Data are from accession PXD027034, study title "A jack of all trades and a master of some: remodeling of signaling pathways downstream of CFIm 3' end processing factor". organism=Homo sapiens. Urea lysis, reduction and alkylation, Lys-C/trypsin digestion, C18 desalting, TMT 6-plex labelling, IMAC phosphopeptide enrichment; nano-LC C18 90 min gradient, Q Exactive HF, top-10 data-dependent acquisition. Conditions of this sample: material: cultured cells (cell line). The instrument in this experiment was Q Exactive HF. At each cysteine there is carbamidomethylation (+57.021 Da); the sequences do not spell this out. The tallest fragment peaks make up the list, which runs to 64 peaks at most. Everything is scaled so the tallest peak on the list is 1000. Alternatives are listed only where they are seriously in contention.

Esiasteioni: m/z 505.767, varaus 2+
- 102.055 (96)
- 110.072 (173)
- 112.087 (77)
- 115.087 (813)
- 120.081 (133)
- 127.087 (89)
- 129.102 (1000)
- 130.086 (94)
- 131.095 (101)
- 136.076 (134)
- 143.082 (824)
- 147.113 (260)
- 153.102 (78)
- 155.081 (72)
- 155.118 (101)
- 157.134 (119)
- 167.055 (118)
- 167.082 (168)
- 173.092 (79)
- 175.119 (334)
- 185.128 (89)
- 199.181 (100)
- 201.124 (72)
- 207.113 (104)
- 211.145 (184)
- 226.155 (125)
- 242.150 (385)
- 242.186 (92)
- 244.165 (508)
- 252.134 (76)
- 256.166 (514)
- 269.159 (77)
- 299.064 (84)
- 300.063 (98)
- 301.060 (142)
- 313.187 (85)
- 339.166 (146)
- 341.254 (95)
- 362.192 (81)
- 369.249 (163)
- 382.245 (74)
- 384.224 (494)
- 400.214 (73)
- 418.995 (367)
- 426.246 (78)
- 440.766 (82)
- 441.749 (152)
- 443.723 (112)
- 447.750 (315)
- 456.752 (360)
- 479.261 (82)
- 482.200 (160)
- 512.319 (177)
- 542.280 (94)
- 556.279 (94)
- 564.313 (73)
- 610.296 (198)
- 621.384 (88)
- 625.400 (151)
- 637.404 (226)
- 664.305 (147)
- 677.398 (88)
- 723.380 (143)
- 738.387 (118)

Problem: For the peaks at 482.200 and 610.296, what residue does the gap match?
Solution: The peaks are 128.096 apart, matching lysine (K) with residue mass 128.095.

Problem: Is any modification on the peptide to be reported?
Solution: Yes. The peptide carries the following: phosphorylation on S7.

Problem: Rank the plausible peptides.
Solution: TVVTKAS(ph)PK
Match probability: 99%
Next best: n/a

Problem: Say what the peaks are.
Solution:
ion	m/z
y_1-H2O+	129.102
y_1-NH3+	130.086
y_1+	147.113
b_2+	201.124
y_2-H2O+	226.155
y_2+	244.165
b_5-H2O++	256.166
y_3-H3PO4+	313.187
y_4-H3PO4+	384.224
y_4+	482.200
y_5+	610.296